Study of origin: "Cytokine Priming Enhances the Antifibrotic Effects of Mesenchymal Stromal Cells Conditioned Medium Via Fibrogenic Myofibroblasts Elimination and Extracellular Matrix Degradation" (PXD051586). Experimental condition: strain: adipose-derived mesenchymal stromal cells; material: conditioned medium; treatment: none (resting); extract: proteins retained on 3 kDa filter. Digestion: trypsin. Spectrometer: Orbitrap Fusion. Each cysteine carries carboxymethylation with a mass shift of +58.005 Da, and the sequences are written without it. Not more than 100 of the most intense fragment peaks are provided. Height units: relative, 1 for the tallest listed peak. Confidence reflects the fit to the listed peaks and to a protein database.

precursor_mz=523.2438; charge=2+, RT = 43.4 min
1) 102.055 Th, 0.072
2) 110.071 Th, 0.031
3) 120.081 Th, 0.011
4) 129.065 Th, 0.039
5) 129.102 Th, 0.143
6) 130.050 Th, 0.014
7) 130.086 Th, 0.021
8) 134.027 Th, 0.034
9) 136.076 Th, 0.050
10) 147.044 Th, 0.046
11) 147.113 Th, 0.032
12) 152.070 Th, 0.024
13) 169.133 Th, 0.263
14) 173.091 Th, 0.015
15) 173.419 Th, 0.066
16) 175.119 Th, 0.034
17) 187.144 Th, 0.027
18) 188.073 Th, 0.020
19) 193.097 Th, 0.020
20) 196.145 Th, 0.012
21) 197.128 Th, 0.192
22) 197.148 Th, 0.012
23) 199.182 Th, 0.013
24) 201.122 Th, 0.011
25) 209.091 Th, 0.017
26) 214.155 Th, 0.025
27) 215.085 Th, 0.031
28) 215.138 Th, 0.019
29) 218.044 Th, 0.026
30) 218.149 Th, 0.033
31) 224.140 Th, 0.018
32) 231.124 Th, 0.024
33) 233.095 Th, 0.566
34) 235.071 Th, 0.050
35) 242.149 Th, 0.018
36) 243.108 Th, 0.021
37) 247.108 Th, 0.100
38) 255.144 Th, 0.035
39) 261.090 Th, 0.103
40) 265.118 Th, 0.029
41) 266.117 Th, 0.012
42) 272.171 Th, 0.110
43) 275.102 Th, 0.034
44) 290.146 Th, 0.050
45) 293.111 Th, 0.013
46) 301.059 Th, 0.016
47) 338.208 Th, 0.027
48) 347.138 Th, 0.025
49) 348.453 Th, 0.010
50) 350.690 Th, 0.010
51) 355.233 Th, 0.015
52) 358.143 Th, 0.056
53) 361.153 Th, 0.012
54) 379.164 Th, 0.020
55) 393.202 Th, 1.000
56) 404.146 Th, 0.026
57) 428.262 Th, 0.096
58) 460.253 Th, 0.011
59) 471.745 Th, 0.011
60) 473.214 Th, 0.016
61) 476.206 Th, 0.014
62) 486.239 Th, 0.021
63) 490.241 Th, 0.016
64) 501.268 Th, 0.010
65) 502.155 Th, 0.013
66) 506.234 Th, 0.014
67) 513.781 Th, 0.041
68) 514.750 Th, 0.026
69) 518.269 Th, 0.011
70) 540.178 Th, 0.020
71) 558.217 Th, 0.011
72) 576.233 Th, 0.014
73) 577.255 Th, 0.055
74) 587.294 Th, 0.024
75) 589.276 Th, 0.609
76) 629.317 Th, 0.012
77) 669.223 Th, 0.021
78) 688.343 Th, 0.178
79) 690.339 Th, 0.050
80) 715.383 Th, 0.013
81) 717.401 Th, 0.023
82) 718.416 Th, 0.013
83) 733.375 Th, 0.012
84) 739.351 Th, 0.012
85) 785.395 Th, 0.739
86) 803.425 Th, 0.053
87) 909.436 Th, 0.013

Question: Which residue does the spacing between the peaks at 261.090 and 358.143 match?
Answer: The gap comes to 97.053. The residue that fits is proline (P), residue mass 97.053.

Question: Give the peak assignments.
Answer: 134.027 is a1; 169.133 is internal VP-CO; 175.119 is y1; 197.128 is internal VP; 233.095 is a2; 255.144 is y2-NH3; 261.090 is b2; 272.171 is y2; 358.143 is b3; 393.202 is y7(2+); 428.262 is y4; 589.276 is y5; 688.343 is y6; 785.395 is y7

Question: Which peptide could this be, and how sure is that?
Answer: CVPVCGVPR
Assignment confidence: confident, 99%

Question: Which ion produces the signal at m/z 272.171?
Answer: You are looking at y2 at m/z 272.171, which corresponds to the last 2 residues (PR), charge 1+.

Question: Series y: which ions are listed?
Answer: y1, y2, y4, y5, y6 and y7.

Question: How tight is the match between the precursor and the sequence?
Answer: m/z (calc) = 523.2439; error = -0.2 ppm.

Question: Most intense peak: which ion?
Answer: That peak, m/z 393.202, is y7(2+): the last 7 residues (PVCGVPR), charge 2+.